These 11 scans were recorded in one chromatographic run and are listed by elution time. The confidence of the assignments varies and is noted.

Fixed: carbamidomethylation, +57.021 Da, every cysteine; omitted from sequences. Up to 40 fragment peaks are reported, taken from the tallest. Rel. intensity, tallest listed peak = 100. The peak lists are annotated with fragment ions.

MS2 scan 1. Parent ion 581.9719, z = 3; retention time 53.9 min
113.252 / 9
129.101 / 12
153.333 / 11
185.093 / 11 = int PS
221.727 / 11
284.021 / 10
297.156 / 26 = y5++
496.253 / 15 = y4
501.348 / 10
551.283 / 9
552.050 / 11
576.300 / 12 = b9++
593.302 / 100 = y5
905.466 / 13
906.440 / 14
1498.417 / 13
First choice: KPLEEK[+114.0429]PSQPYSAR (uncertain); else K[+114.0429]PLEEKPSQPYSAR (outside chance)
Same sequence; the site is what is uncertain.
Observed mass: 1742.894 Da

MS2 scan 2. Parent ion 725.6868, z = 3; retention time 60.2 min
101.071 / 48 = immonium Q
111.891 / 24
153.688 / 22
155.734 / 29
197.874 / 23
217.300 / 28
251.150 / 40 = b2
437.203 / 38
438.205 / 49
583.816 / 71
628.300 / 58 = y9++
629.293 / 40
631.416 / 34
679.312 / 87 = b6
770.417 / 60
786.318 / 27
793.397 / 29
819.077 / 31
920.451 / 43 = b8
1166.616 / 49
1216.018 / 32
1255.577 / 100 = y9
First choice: IHNAENIQPGEQK[+114.0429]YEYK (outside chance); else IHNAENIQPGEQKYEYK[+114.0429] (outside chance)
Same sequence; the site is what is uncertain.
Observed mass: 2174.039 Da

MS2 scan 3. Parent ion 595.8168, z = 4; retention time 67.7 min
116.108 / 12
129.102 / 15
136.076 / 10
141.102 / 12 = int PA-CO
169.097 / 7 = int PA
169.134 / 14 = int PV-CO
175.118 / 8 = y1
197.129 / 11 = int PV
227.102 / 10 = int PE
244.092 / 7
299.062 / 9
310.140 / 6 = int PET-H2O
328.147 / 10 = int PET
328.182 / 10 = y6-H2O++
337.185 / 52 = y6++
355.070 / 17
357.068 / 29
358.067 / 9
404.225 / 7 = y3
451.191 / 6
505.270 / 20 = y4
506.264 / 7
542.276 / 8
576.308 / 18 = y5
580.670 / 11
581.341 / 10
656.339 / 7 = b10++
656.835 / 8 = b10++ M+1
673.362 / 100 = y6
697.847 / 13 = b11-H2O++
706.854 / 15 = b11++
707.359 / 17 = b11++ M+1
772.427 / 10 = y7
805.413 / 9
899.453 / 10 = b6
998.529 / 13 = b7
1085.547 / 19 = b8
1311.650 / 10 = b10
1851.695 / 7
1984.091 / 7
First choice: RK[+114.0429]ELEEVSPETPVVPATTQR (secure)
Modified residues: a diglycine remnant of ubiquitin on K2; Chemical formula: C101H170N30O36; Observed mass: 2379.238 Da; Order not fixed by the main ion series: R1-E6, P9-E10, P12-V13, T18-Q19

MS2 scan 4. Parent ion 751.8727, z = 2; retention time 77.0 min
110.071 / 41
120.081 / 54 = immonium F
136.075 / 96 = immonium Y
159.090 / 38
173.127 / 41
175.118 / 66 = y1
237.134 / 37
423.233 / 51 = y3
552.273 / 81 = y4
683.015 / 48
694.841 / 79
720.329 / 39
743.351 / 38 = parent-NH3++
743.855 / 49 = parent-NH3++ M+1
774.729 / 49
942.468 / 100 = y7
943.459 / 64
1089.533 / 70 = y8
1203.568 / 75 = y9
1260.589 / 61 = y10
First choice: K[+114.0429]GNFNYIEFTR (secure)
Modified residues: a diglycine remnant of ubiquitin on K1; Chemical formula: C68H99N19O20; Observed mass: 1501.731 Da; Order not fixed by the main ion series: N5-I7, F9-T10

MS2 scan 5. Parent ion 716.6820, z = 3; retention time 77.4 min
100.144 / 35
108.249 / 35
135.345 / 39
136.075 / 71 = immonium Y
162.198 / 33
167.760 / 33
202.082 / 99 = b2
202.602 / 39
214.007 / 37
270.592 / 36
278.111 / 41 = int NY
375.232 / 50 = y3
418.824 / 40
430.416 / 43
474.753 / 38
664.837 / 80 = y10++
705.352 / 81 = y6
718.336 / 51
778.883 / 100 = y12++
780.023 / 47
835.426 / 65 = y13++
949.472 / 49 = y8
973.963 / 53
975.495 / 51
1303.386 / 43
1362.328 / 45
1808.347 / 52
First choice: SNYNLPMHK[+114.0429]MINTDLSR (probable)
Modified residues: a diglycine remnant of ubiquitin on K9; Chemical formula: C90H146N28O29S2; Observed mass: 2147.024 Da; Order not fixed by the main ion series: S1-N2, Y3-N4, P6-M7, H8-K9, M10-I11, N12-D14, L15-R17

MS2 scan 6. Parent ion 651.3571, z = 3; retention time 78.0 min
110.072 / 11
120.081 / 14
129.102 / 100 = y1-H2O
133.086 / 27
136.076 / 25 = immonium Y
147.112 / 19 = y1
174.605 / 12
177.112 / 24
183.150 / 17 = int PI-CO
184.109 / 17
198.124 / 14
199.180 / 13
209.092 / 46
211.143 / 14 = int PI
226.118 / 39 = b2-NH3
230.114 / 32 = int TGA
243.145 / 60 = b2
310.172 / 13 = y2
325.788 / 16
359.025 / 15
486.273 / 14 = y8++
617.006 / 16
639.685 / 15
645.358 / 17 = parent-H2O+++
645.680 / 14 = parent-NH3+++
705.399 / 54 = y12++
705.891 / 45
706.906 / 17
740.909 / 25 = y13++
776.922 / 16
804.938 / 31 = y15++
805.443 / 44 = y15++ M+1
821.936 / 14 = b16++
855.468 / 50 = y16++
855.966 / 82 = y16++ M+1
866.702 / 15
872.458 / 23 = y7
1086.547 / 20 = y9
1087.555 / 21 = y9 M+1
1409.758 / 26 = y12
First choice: NKTGAAPIIDVVRSGYYK (secure)
Modified residues: none; Chemical formula: C88H142N24O26; Observed mass: 1951.049 Da; Order not fixed by the main ion series: N1-K2, G4-A5, P7-I9, V12-Y16

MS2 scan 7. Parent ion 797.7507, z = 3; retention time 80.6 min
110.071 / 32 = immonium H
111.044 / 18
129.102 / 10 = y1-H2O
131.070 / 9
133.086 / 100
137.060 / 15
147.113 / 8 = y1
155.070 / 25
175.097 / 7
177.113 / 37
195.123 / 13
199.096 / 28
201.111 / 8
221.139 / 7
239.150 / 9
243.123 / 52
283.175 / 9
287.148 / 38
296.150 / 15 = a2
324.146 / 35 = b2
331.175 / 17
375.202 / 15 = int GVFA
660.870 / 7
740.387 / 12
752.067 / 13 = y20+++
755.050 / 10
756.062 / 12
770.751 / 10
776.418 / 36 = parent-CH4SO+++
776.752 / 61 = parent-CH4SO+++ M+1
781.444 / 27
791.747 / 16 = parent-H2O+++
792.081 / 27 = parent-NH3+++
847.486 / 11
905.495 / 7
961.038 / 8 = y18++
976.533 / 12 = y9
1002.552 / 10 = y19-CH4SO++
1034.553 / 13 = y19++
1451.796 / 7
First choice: HWM[+15.9949]LDKLTGVFAPRPSTGPHK (probable)
Modified residues: oxidation on M3; Chemical formula: C109H167N31O28S; Observed mass: 2390.230 Da; Order not fixed by the main ion series: L4-A12, P13-H20

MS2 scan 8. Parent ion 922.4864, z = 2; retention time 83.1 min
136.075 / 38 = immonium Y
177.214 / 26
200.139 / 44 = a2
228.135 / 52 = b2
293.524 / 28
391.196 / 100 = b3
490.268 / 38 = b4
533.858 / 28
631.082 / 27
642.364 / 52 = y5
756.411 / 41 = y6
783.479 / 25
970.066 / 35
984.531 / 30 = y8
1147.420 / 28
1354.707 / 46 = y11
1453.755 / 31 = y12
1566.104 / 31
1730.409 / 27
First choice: NIYVLQELDNPGAK[+114.0429]R (probable)
Modified residues: a diglycine remnant of ubiquitin on K14; Chemical formula: C80H130N24O26; Observed mass: 1842.958 Da; Order not fixed by the main ion series: N1-I2, L5-E7, L8-D9, P11-R15

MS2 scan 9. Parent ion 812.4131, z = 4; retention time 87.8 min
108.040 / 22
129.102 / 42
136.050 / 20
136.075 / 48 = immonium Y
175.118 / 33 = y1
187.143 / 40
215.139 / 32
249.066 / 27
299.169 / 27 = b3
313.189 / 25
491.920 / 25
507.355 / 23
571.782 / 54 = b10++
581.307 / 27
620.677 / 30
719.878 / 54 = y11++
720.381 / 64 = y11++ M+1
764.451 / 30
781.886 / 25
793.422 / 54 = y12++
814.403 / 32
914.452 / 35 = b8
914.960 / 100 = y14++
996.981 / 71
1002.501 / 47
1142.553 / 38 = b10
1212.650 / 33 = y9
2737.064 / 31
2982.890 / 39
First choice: NALKQETEVELYNEFPEPIK[+114.0429]LDKNDR (uncertain); else NALKQETEVELYNEFPEPIKLDK[+114.0429]NDR (uncertain)
Same sequence; the site is what is uncertain.
Observed mass: 3245.623 Da

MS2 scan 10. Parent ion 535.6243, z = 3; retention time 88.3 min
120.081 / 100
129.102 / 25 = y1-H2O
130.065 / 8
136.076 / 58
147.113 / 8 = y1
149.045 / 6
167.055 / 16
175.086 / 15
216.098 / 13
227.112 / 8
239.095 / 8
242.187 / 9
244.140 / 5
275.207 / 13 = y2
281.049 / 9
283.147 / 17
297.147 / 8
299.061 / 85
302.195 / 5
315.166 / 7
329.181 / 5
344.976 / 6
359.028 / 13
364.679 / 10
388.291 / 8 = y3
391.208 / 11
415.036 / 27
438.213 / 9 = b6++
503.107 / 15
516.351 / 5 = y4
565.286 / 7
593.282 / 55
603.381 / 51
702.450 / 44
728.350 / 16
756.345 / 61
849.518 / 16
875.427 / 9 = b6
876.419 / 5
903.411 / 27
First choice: DK[+114.0429]LKM[+15.9949]EVDQLKK (favoured); else DKLK[+114.0429]M[+15.9949]EVDQLKK (outside chance)
Same sequence; the site is what is uncertain.
Observed mass: 1603.851 Da

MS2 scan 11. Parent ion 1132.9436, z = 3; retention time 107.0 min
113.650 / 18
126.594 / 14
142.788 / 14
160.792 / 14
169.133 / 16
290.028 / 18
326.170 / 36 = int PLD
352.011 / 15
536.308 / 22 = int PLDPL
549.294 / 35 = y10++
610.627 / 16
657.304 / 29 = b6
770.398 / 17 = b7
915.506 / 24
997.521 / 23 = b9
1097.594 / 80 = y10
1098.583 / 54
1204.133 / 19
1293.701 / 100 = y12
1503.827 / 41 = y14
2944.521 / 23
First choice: STEPELIQVK[+114.0429]SELPLDPLPVPTEEGNPLLK (uncertain)
Observed mass: 3395.809 Da

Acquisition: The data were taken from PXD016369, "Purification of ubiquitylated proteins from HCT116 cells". The biological source of the sample is Homo sapiens. Recorded for this sample: strain: HCT116; material: cells; health: colon carcinoma; treatment: untreated; dose: 0 M; time: 0 min; extract: di-Gly peptide enrichment of TUBE-captured ubiquitylated proteins. Enzyme used for proteolysis: trypsin. The mass spectrometer used for acquisition was Q Exactive.